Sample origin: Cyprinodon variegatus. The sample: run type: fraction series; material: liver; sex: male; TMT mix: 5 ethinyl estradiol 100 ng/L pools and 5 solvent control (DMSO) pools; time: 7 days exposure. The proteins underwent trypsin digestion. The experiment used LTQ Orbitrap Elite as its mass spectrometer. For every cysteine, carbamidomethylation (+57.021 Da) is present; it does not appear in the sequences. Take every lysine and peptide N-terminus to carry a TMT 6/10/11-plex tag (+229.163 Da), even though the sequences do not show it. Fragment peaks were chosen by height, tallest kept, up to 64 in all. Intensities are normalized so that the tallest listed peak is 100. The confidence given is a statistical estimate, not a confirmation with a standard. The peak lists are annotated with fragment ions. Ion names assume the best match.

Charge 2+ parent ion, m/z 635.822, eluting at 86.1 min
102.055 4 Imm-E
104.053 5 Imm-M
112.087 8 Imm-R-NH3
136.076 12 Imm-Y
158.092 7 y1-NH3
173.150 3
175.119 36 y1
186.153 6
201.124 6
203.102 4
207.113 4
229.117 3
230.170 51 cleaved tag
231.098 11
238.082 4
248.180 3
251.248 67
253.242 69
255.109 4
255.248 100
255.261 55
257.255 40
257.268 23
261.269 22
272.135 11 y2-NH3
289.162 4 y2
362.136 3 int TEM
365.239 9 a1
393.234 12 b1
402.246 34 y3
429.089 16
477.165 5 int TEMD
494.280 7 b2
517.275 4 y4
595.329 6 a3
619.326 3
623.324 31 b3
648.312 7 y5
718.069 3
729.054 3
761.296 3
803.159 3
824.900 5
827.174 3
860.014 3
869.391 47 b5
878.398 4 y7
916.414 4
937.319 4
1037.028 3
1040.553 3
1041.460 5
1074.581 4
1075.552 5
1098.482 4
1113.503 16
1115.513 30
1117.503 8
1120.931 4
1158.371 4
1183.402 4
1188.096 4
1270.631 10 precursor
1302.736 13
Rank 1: YTEMDLNR (0.99)
Modifications: only the fixed ones
Calculated mass: 1269.6226 Da
Intensity explained: 35%
Bond coverage: 7 of 7
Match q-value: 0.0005
Precursor neutral mass: 1269.629 Da